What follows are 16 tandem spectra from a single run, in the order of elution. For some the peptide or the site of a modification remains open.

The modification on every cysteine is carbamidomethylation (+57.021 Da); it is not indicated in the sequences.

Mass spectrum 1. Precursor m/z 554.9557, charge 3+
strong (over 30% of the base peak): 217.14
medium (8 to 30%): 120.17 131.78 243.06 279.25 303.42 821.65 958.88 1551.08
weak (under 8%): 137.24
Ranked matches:
1. VEARDITEMANKASK 60%
Peak identities:
y4^2+	217.14

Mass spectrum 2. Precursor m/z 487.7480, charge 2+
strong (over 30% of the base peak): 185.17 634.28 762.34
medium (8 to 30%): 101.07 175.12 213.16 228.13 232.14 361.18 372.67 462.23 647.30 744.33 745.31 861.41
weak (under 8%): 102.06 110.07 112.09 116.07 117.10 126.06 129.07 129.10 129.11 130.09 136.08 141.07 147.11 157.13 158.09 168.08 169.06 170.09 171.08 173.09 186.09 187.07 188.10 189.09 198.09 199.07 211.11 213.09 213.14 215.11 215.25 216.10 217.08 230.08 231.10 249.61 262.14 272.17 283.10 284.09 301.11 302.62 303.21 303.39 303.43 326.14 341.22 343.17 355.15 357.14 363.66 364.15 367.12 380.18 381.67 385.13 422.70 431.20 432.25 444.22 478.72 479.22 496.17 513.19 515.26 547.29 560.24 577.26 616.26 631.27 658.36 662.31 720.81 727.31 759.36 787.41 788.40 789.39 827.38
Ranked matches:
1. IVQGDTEGR 99%
Modifications: none
Elemental formula: C39H67N13O16
Precursor error: -1.5 ppm
Source protein: Cadherin-17 (Cdh17, Q9R100)
Protein positions: 490-498
Protein's organism: Mus musculus
Peak identities:
Q immonium	101.07
E immonium	102.06
R-17 immonium	112.09
R immonium	129.11
y1-17	158.09
int(EG-18)	169.06
y1	175.12
a2	185.17
int(QG)	186.09
int(EG)	187.07
int(DT-28)	189.09
int(DT-18)	199.07
int(TE-18)	213.09
b2	213.16
y2-17	215.11
int(DT)	217.08
int(VQ)	228.13
int(TE)	231.10
y2	232.14
int(QGD)	301.11
b3	341.22
y3-18	343.17
y3	361.18
y7-18^2+	372.67
y7^2+	381.67
y8-17^2+	422.70
y4-18	444.22
y4	462.23
y5	577.26
y6-18	616.26
y6	634.28
y7-18	744.33
y7-17	745.31
y7	762.34
y8	861.41

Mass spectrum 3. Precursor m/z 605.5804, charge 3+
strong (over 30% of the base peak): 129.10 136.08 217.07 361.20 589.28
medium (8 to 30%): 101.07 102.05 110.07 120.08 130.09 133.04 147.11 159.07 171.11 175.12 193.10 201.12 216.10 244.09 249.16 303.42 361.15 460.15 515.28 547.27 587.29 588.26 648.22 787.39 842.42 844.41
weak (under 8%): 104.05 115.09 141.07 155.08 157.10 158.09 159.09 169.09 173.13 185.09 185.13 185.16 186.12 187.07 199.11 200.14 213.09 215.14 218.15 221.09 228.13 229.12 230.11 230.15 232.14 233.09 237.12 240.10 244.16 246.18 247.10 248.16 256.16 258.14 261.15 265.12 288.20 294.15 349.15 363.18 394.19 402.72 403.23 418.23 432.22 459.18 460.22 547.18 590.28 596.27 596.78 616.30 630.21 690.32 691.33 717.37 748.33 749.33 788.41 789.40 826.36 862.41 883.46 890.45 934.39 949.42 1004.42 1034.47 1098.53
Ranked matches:
1. SPCSDTYCGPTPESEK 99%
Modifications: only the fixed ones
Elemental formula: C73H111N19O31S2
Precursor error: +3.2 ppm
Source protein: Carboxypeptidase B (Cpb1, B2RS76)
Protein positions: 264-279
Protein's organism: Mus musculus
Peak identities:
E immonium	102.05
y1-18	129.10
y1-17	130.09
C(cam) immonium	133.04
Y immonium	136.08
y1	147.11
a2	157.10
b2	185.09
y2-18	258.14
y3	363.18
y7^2+	394.19
int(PCSD)	460.15
b5	547.18
y5	589.28
b6-18	630.21
b6	648.22
y6	690.32
y7	787.39
y8	844.41
y9	1004.42

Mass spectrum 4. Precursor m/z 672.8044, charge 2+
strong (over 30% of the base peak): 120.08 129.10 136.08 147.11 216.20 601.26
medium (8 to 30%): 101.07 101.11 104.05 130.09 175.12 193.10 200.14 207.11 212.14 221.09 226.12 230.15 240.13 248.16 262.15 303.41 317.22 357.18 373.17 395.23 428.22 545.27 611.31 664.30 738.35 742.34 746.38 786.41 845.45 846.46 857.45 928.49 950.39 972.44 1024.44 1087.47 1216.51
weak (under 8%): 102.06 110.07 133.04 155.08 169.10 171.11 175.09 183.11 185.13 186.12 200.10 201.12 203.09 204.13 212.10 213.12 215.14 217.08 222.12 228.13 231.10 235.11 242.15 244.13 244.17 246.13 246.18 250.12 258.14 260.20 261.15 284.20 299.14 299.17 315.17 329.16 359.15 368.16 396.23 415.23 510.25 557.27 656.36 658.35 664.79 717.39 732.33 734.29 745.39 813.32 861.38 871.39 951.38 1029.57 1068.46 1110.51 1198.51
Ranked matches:
1. KEDTEMTDFTK 99%
Modifications: none
Elemental formula: C56H89N13O23S
Precursor error: +2.0 ppm
Source protein: Serpin I2 (Serpini2, Q9JK88)
Protein positions: 195-205
Protein's organism: Mus musculus
Peak identities:
a1	101.11
E immonium	102.06
M immonium	104.05
F immonium	120.08
y1-18	129.10
y1-17	130.09
y1	147.11
a2	230.15
b2-18	240.13
y2	248.16
b2	258.14
b3	373.17
y3	395.23
y4	510.25
y5	611.31
precursor-17^2+	664.30
b6	734.29
y6	742.34
y7	871.39
b8	950.39
y8	972.44
y9	1087.47
b10	1198.51
y10	1216.51

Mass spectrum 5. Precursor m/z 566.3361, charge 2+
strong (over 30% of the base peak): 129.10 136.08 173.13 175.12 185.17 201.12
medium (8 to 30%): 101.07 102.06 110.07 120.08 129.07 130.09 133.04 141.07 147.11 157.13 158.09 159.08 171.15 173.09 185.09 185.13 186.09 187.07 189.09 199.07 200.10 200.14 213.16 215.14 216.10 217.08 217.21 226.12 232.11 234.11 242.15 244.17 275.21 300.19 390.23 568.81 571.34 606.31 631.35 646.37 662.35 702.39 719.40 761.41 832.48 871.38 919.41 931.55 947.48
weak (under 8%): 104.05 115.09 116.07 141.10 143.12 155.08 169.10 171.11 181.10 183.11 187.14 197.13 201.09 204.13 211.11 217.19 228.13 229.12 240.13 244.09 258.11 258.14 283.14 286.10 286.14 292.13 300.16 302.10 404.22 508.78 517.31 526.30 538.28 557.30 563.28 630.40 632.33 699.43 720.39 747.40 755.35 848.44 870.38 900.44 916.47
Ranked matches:
1. TVVLLTDDKK 99%
Modifications: none
Elemental formula: C50H90N12O17
Precursor error: +2.6 ppm
Source protein: Mucin-2 (Muc2, Q80Z19)
Protein positions: 444-453
Protein's organism: Mus musculus
Peak identities:
y1-18	129.10
y1-17	130.09
y1	147.11
a2	173.13
b2-18	183.11
b2	201.12
y2	275.21
b3	300.19
y3	390.23
y5	606.31
y6	719.40
y7	832.48
y8	931.55

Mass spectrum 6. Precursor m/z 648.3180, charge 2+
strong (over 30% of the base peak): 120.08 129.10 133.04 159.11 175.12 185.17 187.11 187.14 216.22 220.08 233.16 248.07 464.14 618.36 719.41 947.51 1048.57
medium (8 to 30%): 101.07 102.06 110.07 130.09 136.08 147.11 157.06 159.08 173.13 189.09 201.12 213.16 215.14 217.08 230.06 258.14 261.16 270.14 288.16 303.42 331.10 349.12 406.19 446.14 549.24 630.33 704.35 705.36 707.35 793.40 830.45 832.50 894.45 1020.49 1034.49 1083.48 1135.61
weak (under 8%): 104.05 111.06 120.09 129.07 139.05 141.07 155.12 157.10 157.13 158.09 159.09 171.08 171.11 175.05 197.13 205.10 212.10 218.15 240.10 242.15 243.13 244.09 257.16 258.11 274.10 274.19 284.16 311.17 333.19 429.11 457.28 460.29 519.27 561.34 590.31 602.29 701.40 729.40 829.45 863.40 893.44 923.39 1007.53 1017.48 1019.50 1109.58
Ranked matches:
1. CSTDITGTSVVR 99%
Modifications: only the fixed ones
Elemental formula: C51H90N16O21S
Precursor error: +2.1 ppm
Source protein: Chloride channel accessory 3B (Clca3b, E9PUL3)
Protein positions: 187-198
Protein's organism: Mus musculus
Peak identities:
a1	133.04
y1-17	158.09
y1	175.12
a2	220.08
b2-18	230.06
b2	248.07
y2-17	257.16
int(TSV-18)	270.14
y2	274.19
int(TSV)	288.16
b3-18	331.10
b3	349.12
b4-18	446.14
y4	460.29
b4	464.14
y5	561.34
y6	618.36
y7-18	701.40
y7	719.41
y8	832.50
b9	923.39
y9	947.51
y10	1048.57
y11	1135.61

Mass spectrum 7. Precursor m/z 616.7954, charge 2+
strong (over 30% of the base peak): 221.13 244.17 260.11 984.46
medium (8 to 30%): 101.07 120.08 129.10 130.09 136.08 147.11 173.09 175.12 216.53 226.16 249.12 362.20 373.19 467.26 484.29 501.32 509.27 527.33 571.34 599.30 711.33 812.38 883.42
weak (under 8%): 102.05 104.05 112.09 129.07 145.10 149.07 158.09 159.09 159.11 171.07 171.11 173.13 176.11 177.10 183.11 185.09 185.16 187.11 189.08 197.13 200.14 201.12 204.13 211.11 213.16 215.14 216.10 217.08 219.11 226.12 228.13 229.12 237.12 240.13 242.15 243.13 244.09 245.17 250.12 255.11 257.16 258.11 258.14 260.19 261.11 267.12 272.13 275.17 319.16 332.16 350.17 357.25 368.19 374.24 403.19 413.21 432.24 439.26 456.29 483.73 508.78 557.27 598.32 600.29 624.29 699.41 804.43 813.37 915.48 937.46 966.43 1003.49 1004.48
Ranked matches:
1. TFTATSDFSQK 99%
Modifications: none
Elemental formula: C54H81N13O20
Precursor error: +3.4 ppm
Source protein: Adhesion G-protein coupled receptor G7 (Adgrg7, Q8BM96)
Protein positions: 331-341
Protein's organism: Mus musculus
Peak identities:
Q immonium	101.07
F immonium	120.08
y1-18	129.10
y1-17	130.09
y1	147.11
a2	221.13
b2	249.12
y2-17	258.14
y2	275.17
b3-18	332.16
b3	350.17
y3	362.20
b4-18	403.19
y9-18^2+	483.73
y4	509.27
y10-18^2+	557.27
y5	624.29
y6	711.33
y7	812.38
y8	883.42
y9	984.46

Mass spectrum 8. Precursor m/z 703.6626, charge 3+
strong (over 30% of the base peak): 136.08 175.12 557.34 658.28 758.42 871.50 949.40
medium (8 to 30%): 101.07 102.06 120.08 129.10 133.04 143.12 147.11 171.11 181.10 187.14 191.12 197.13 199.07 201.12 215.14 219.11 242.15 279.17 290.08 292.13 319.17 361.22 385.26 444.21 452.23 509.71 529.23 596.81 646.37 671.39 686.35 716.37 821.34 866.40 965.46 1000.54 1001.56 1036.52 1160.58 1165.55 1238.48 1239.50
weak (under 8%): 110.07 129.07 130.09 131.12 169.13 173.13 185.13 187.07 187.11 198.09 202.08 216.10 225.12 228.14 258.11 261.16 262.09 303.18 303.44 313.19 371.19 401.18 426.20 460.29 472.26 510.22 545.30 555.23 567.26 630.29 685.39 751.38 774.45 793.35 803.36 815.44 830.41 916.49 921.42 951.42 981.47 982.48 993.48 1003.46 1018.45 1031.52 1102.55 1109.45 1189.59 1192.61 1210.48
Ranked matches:
1. REDAGEYQCEISNPVSVR 99%
Modifications: only the fixed ones
Elemental formula: C86H137N27O33S
Precursor error: +3.2 ppm
Source protein: Cell adhesion molecule CEACAM1 (Ceacam1, P31809)
Protein positions: 386-403
Protein's organism: Mus musculus
Peak identities:
Q immonium	101.07
E immonium	102.06
int(AG)	129.07
C(cam) immonium	133.04
Y immonium	136.08
int(PV-28)	169.13
int(IS-28)	173.13
y1	175.12
int(DA)	187.07
int(VS)	187.11
int(PV)	197.13
int(IS)	201.12
int(SN)	202.08
int(AGE)	258.11
int(CE-28)	262.09
y5^2+	279.17
int(CE)	290.08
int(YQ)	292.13
y3	361.22
y7-17^2+	371.19
b3	401.18
int(EISN)	444.21
y4	460.29
b5	529.23
b9^2+	555.23
y5	557.34
a6	630.29
b6	658.28
y6	671.39
y7	758.42
a7	793.35
b7	821.34
y8	871.50
b8	949.40
y9	1000.54
y10	1160.58
a10	1210.48
b10	1238.48

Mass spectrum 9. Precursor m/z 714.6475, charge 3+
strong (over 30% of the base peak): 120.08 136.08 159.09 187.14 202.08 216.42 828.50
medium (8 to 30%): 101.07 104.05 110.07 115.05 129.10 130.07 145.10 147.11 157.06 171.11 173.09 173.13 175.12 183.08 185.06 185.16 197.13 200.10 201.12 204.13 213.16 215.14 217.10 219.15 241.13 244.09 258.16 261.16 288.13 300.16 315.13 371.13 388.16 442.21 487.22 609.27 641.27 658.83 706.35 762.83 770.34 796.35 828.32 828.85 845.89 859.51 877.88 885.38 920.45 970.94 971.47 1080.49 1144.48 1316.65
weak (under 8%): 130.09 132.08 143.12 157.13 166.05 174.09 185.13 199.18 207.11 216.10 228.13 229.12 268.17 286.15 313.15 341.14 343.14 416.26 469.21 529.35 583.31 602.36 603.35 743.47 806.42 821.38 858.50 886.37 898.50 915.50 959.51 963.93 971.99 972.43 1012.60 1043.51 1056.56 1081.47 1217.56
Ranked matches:
1. SNWVMTAAHCVDSPM(ox)TYR 90%
Modifications: oxidation on M15
Elemental formula: C90H136N26O29S3
Precursor error: +3.6 ppm
Source protein: Chymotrypsin-like elastase family member 1 (Cela1, Q91X79)
Protein positions: 63-80
Protein's organism: Mus musculus
Peak identities:
M immonium	104.05
H immonium	110.07
Y immonium	136.08
W immonium	159.09
a2	174.09
y1	175.12
b2-17	185.06
b2	202.08
b3-17	371.13
b3	388.16
y10-64^2+	609.27
y10^2+	641.27
y6-64	706.35
y13^2+	762.83
y6	770.34
y7-64	821.38
y15-64^2+	845.89
y15^2+	877.88
y7	885.38
y8-64	920.45
y16^2+	970.94
y9-64	1080.49
y9	1144.48

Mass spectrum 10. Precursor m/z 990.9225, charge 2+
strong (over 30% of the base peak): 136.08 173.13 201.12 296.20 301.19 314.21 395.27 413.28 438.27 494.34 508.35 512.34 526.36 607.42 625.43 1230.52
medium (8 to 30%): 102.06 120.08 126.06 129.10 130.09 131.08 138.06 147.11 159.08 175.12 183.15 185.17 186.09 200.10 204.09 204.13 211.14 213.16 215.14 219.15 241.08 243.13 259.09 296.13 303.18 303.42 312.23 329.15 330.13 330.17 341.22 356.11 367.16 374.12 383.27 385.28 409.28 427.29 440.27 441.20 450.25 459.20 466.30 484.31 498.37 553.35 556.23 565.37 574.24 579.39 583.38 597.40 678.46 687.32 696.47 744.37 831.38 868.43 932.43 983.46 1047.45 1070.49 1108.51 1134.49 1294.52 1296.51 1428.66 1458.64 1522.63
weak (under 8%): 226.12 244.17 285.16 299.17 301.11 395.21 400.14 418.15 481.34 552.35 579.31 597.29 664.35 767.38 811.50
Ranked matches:
1. SLEEDICSDTSFM(ox)FQR 99%
Modifications: oxidation on M13
Elemental formula: C82H125N21O32S2
Precursor error: +3.2 ppm
Source protein: Annexin A4 (Anxa4, P97429)
Protein positions: 135-150
Protein's organism: Mus musculus
Peak identities:
E immonium	102.06
F immonium	120.08
a2	173.13
y1	175.12
b2	201.12
y2	303.18
b3	330.17
int(EED-18)	356.11
int(EED)	374.12
b4-18	441.20
y3	450.25
b4	459.20
b5-18	556.23
b5	574.24
b6	687.32
y6-64	767.38
y6	831.38
y7-64	868.43
y7	932.43
y8-64	983.46
y8	1047.45
y9-64	1070.49
y9	1134.49
y10-64	1230.52
y10	1294.52
y12-64	1458.64
y12	1522.63

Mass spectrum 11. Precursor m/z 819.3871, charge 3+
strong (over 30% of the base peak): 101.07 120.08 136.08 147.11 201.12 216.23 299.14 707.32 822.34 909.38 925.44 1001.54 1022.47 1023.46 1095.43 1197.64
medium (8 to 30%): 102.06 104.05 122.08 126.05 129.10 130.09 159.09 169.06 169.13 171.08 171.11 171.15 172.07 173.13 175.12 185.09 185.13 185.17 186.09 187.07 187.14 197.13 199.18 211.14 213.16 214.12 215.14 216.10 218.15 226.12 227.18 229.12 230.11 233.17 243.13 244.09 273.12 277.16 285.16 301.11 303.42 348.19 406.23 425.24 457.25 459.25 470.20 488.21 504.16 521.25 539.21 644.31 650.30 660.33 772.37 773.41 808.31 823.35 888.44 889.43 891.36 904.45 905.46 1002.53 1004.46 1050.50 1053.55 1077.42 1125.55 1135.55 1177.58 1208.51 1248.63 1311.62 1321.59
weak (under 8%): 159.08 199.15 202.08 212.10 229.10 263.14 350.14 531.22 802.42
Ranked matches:
1. NGEYQTDGTEILLLSDGEDSTAK 99%
Modifications: none
Elemental formula: C102H162N26O44
Precursor error: +6.4 ppm
Peak identities:
Q immonium	101.07
E immonium	102.06
y1-18	129.10
y1-17	130.09
Y immonium	136.08
y1	147.11
b2	172.07
y2-17	201.12
y2	218.15
a3	273.12
b3	301.11
y4	406.23
y5	521.25
y6	650.30
y7	707.32
b7	808.31
y8	822.34
y9-18	891.36
y9	909.38
y10-18	1004.46
y10	1022.47
b10-18	1077.42
b10	1095.43
y11	1135.55
b11	1208.51
y12	1248.63
b12	1321.59

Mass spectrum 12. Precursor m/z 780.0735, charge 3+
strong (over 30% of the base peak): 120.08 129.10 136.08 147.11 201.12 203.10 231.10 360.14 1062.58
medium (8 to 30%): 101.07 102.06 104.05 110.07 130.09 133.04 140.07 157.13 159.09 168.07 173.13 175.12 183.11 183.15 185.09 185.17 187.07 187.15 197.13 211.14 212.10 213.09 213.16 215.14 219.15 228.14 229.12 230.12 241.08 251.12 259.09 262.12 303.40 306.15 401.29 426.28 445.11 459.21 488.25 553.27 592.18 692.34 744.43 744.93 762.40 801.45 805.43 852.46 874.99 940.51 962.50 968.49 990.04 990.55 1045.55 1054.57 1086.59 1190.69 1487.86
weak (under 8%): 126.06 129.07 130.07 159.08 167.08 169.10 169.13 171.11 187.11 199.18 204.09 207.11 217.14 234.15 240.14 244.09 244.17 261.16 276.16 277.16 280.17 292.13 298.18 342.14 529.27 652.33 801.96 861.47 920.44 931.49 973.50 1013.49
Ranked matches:
1. TEEVMFNPSLKPLSLVNYEK 99%
Modifications: none
Elemental formula: C106H168N24O33S
Precursor error: +2.6 ppm
Peak identities:
E immonium	102.06
M immonium	104.05
F immonium	120.08
y1-18	129.10
y2-17^2+	130.07
y1-17	130.09
Y immonium	136.08
y1	147.11
int(PS-18)	167.08
int(SL-28)	173.13
int(SL-18)	183.11
int(PL-28)	183.15
int(PS)	185.09
int(LV-28)	185.17
int(SL)	201.12
a2	203.10
int(PL)	211.14
int(NP)	212.10
b2-18	213.09
int(LV)	213.16
int(EV)	229.12
b2	231.10
int(EE-18)	241.08
int(EE)	259.09
int(FN)	262.12
y2	276.16
int(PSL-18)	280.17
int(PSL)	298.18
b3-18	342.14
b3	360.14
int(PSLK)	426.28
b4	459.21
y4	553.27
y5	652.33
y13^2+	744.43
y13^2+ isotope	744.93
y14^2+	801.45
y7	852.46
y15^2+	874.99
y16-18^2+	931.49
y16^2+	940.51
y17^2+	990.04
y9-17	1045.55
y18^2+	1054.57
y9	1062.58
y10	1190.69
y13	1487.86

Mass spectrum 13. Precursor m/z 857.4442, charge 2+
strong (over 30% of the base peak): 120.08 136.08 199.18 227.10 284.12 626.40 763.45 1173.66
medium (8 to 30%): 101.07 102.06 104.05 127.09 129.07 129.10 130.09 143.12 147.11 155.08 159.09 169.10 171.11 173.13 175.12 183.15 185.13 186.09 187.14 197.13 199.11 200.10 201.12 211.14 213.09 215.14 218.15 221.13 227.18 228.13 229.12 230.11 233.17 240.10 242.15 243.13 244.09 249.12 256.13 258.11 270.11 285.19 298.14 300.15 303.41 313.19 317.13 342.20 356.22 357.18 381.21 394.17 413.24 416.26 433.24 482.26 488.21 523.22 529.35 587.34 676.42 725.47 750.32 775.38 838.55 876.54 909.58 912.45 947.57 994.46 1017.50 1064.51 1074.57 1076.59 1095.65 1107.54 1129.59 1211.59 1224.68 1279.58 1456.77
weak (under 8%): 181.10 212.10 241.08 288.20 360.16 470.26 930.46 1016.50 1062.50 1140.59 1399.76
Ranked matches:
1. EQGPEPEAISFLGALR 99%
Modifications: none
Elemental formula: C76H120N20O25
Precursor error: +0.3 ppm
Source protein: Glucose-6-phosphate exchanger SLC37A2 (Slc37a2, Q9WU81)
Protein positions: 278-293
Protein's organism: Mus musculus
Peak identities:
Q immonium	101.07
a1	102.06
F immonium	120.08
y1	175.12
a2	230.11
b2-18	240.10
b2-17	241.08
int(LGA)	242.15
b2	258.11
int(GPE)	284.12
y2	288.20
int(PEA)	298.14
b4-18	394.17
y4	416.26
b5-18	523.22
y5	529.35
y11^2+	587.34
y6	676.42
y7	763.45
y8	876.54
y9	947.57
y11	1173.66
y13	1399.76
y14	1456.77

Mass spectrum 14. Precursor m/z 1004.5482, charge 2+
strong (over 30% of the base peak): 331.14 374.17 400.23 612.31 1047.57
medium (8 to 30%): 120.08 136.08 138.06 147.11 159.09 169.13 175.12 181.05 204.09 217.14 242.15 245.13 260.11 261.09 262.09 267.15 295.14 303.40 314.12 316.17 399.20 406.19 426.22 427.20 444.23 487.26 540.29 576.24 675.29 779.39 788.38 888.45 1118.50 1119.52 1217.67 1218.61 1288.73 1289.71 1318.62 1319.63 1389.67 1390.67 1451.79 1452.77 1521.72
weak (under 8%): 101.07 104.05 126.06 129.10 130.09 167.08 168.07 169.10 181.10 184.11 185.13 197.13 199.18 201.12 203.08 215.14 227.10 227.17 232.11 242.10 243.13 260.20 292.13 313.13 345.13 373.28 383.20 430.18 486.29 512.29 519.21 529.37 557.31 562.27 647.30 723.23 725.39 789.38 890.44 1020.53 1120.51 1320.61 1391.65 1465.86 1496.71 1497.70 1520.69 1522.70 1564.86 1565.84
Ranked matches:
1. QMALIYAGIPEYEGVIIK 99%
Modifications: none
Elemental formula: C94H150N20O26S
Precursor error: +3.4 ppm
Source protein: Mucin 17, cell surface associated (Muc17, E9PWP7)
Protein positions: 4224-4241
Protein's organism: Mus musculus
Peak identities:
a1	101.07
M immonium	104.05
y1-18	129.10
y1-17	130.09
Y immonium	136.08
y1	147.11
a2	232.11
b2-18	242.10
int(AGI)	242.15
b2	260.11
y2	260.20
int(YAG)	292.13
b3-18	313.13
b3-17	314.12
int(MAL)	316.17
b3	331.14
y3	373.28
b4-18	426.22
b4-17	427.20
b4	444.23
int(PEYE)	519.21
y5	529.37
b5-17	540.29
b5	557.31
y9	1047.57
y11	1217.67
y12	1288.73
y13	1451.79
y14	1564.86

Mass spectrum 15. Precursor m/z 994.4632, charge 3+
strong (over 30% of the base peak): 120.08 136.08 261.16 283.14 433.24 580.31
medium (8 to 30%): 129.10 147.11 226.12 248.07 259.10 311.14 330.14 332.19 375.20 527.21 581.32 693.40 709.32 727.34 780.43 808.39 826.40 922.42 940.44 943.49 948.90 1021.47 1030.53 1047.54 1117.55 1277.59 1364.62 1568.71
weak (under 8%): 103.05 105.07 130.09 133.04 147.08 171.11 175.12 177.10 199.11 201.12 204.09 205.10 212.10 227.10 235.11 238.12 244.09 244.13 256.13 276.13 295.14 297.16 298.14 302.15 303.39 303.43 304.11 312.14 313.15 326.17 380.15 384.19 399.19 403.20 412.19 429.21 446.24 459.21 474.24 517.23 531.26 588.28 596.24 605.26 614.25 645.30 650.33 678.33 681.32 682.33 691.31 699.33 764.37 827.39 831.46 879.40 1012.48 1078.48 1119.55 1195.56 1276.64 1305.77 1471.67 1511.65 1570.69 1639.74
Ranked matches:
1. FYTDSIVNPTGFAGFSCSSYSLFTANK 99%
Modifications: only the fixed ones
Elemental formula: C136H193N31O43S
Precursor error: +3.0 ppm
Source protein: Pancreatic triacylglycerol lipase (Pnlip, Q6P8U6)
Protein positions: 286-312
Protein's organism: Mus musculus
Peak identities:
F immonium	120.08
y1-18	129.10
y1-17	130.09
C(cam) immonium	133.04
Y immonium	136.08
y1	147.11
int(PT-28)	171.11
int(GF-28)	177.10
int(PT)	199.11
int(SI)	201.12
int(GF)	205.10
int(NP)	212.10
int(FS)	235.11
int(PTG-18)	238.12
y2-17	244.13
int(SC)	248.07
int(PTG)	256.13
y2	261.16
int(GFA)	276.13
a2	283.14
int(NPT-18)	295.14
int(TDS)	304.11
b2	311.14
int(NPT)	313.15
y3	332.19
int(YTD)	380.15
a3	384.19
int(PTGF)	403.20
b3	412.19
y4	433.24
int(PTGFA)	474.24
b4	527.21
int(PTGFAG)	531.26
y5	580.31
b5-18	596.24
b5	614.25
y6	693.40
a6	699.33
b6-18	709.32
b6	727.34
y7	780.43
b7-18	808.39
b7	826.40
y17^2+	922.42
b8	940.44
y8	943.49
y19-18^2+	1012.48
y19^2+	1021.47
y9	1030.53
y20^2+	1078.48
y10	1117.55
b11	1195.56
y11	1277.59
y12	1364.62
y13	1511.65
y14	1568.71
y15	1639.74

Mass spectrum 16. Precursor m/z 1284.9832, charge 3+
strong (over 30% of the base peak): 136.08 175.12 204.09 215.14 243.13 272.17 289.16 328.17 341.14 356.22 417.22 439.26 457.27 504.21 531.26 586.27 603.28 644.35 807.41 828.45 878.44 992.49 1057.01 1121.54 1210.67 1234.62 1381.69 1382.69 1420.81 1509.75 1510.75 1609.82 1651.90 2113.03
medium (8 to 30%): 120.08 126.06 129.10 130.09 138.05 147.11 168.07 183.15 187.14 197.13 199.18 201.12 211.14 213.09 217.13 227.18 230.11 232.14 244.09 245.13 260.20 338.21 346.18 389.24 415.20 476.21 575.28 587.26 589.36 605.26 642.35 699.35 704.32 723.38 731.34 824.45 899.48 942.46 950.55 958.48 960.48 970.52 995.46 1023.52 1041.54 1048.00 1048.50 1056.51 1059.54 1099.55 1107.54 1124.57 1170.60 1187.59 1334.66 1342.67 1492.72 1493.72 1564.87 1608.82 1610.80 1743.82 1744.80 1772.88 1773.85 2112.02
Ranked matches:
1. LLTDQAVDKDSFYCSPFTISGSPLPYTFITVEIK 90%
Modifications: only the fixed ones
Elemental formula: C178H270N38O55S
Precursor error: +1.5 ppm
Peak identities:
F immonium	120.08
y1-18	129.10
y1-17	130.09
Y immonium	136.08
y1	147.11
a2	199.18
b2	227.18
y2	260.20
y3	389.24
y5	589.36
b6	642.35
y8	950.55
y21-17^2+	1170.60
y10	1210.67
y12	1420.81
b27-18^2+	1493.72
y14	1564.87
y15	1651.90

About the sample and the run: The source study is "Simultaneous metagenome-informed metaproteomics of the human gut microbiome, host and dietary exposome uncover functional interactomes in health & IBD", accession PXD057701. The study's record names Homo sapiens and Mus musculus. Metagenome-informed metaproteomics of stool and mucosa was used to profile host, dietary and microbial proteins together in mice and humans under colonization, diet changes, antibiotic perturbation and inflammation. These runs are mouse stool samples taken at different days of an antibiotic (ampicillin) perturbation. Stool lysed in 5% SDS, S-trap tryptic digestion, Oasis HLB cleanup; nanoUPLC HSS T3 C18, 155 min gradient; Q Exactive HF-X data-dependent Top10 label-free acquisition. Proteins were digested with trypsin. Precursors were fragmented using HCD.